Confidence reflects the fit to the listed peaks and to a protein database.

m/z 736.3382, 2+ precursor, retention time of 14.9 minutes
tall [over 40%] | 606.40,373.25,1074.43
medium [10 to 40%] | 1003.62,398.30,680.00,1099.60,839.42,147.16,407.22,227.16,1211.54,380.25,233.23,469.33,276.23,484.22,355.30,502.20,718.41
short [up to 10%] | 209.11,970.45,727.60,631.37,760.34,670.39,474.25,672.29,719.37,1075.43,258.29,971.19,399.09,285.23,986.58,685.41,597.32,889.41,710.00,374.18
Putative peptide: LFHANEEEEPEK, very strong, 99%
Modified residues: none | Theoretical neutral mass: 1470.6627 Da | Share of listed intensity explained: 80% | From protein: Neuron navigator 1 (NAV1, Q8NEY1) | Organism: Homo sapiens | Precursor neutral mass: 1470.662 Da | Order taken from the database: none
Explained peaks:
ion	m/z
y1	147.16
y2	276.23
y3	373.25
y4	502.20
y5	631.37
y6	760.34
y7	889.41
y8	1003.62
y9	1074.43
y10	1211.54
y10++	606.40
y11++	680.00
b3	398.30
b4	469.33
b8	970.45
b9	1099.60
y2-H2O	258.29
y3-H2O	355.30
y4-H2O	484.22
y8-NH3	986.58
y10-H2O++	597.32
b3-H2O	380.25
a2	233.23
p-H2O++	727.60
y3 13C	374.18
y9 13C	1075.43

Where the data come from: Species listed for the study: Homo sapiens and Human coronavirus OC43. The study maps the subcellular location of human proteins by immuno-capture of organelles and subcellular structures from HEK293 cells carrying CRISPR-introduced endogenous tags, followed by mass spectrometry. It also profiles how protein localization changes after infection with coronavirus OC43. A centrifugation-based nuclear/organelle/cytosol fractionation complements the immunoprecipitations. Sample conditions: strain: HEK293; material: cells. Proteolytic enzyme: trypsin. Fragmentation was carried out by HCD, with Orbitrap Fusion Lumos as the instrument. Fragments were measured at unit resolution, so match them within 0.5 m/z.